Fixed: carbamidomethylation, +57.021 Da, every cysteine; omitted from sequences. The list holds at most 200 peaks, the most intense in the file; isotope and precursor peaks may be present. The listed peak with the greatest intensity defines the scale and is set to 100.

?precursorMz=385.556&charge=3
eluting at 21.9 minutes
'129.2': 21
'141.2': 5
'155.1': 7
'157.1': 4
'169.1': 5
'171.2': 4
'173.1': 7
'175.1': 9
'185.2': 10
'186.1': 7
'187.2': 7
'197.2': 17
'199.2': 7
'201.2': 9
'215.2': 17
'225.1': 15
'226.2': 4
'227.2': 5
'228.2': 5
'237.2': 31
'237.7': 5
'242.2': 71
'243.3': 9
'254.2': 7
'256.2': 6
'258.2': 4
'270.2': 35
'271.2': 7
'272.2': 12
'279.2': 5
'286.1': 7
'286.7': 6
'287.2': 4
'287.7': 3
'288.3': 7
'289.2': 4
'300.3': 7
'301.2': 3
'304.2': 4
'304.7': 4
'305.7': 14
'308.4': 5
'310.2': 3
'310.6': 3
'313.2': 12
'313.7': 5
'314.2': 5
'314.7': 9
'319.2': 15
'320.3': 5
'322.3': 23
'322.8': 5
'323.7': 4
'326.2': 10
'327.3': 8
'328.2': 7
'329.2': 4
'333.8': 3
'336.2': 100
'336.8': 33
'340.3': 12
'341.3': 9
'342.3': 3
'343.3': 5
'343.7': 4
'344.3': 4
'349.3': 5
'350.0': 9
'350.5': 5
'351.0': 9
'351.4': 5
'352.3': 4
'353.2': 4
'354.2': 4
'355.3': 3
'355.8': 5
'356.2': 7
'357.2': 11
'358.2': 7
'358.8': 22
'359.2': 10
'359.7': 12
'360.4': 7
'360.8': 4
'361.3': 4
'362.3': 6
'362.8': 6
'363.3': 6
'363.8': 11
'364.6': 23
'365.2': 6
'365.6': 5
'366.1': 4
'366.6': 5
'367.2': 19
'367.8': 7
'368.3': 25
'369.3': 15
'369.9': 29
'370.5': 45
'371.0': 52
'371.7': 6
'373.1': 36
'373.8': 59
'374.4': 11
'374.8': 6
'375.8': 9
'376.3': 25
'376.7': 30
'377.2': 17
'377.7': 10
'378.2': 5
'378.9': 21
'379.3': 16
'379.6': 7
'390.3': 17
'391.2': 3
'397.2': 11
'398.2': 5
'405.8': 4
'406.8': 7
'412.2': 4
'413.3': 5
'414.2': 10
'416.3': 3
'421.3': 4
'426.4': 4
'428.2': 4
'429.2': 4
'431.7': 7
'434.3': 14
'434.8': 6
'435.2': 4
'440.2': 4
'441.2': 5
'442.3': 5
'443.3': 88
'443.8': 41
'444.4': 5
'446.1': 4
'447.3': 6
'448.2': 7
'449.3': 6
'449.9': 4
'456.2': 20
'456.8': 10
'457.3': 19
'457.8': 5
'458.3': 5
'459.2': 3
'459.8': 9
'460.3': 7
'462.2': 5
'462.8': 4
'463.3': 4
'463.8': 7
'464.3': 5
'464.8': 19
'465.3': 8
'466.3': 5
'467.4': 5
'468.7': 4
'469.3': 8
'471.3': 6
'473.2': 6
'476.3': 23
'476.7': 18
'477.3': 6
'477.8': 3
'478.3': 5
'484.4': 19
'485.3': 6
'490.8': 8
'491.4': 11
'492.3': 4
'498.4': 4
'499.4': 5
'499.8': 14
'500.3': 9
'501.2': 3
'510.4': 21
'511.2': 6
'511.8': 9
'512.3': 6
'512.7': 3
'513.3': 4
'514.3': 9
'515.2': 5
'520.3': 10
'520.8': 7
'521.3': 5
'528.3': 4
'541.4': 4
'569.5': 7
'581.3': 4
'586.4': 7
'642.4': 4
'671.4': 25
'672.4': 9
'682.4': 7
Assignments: [(175.1, "y1"), (237.2, "b5²⁺"), (270.2, "y2-H2O"), (359.2, "y3"), (434.3, "b9²⁺"), (520.3, "y10²⁺")]
Top hit: DANTALPLALR (favoured)
Precursor neutral mass: 1153.646 Da

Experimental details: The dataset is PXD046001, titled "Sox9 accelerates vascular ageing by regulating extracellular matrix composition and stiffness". The sample analysed here came from Homo sapiens. Recorded for this sample: strain: primary aortic vascular smooth muscle cells; material: decellularized extracellular matrix; genotype: control; cell state: replicatively senescent (late passage). The digestion used trypsin. Measured on Orbitrap Fusion Lumos. The fragment scans are low resolution (about ±0.5 m/z).